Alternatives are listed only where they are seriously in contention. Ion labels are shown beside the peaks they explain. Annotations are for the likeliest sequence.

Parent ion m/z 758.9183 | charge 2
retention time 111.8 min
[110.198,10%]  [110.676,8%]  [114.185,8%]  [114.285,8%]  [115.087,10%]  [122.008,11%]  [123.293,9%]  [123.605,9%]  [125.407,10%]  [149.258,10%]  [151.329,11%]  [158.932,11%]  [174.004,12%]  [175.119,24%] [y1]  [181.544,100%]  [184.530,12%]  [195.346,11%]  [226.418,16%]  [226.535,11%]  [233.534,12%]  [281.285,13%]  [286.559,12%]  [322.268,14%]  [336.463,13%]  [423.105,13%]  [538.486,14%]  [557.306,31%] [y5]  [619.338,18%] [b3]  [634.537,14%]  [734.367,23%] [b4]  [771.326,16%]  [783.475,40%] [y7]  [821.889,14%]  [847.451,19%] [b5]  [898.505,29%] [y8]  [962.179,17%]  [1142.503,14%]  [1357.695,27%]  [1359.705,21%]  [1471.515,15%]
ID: [TMTpro]-AQDDLIPAVDR
Confidence: very strong
Formula: C59[13C]7H110N16[15N]2O22
Mass error: +0.2 ppm
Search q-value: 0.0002
Organism: Mus musculus
Precursor neutral mass: 1515.822 Da
Order not shown by the fragments: A1-D3, P7-D10

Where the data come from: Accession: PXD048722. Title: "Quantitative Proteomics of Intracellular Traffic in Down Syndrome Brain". The sample comes from Mus musculus. Sample details: strain: Ts65Dn x B6C3F1 offspring; material: cerebral cortex synaptic fraction; extract: Triton-insoluble synaptic fraction. Digestion of the proteins employed trypsin. Instrument for these spectra: Orbitrap Fusion.